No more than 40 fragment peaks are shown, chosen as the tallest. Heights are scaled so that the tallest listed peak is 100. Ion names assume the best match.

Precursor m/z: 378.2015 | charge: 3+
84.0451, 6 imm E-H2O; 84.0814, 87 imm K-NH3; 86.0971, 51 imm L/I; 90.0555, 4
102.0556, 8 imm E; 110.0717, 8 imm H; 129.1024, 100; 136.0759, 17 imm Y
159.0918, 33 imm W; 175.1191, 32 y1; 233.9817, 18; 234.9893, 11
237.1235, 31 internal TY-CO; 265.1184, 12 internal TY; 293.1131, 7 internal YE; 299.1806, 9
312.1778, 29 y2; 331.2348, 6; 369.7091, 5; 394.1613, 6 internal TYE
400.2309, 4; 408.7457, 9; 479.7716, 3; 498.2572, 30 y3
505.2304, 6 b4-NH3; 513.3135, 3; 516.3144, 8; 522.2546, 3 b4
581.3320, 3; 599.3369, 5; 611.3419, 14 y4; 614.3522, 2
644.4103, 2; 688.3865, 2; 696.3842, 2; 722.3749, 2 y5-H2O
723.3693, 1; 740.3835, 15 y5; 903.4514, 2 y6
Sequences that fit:
1. KTYEIWHR, near certain, 99%
Mods: none; Chemical formula: C53H77N15O13; Calculated mass: 1131.5825 Da; Explained intensity: 67%; Cleavages seen: 6 of 7; Protein match: Chromodomain-helicase-DNA-binding protein 4 (Chd4, Q6PDQ2); Species: Mus musculus; Neutral mass: 1131.583 Da; Order not shown by the fragments: K1-T2

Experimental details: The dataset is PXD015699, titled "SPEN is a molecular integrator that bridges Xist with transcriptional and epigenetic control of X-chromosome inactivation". Biological source: Mus musculus. Conditions of this sample: material: nuclear extract; extract: GFP-trap immunoprecipitate. Digestion of the proteins employed trypsin. How were the spectra acquired? On Q Exactive HF-X, using HCD.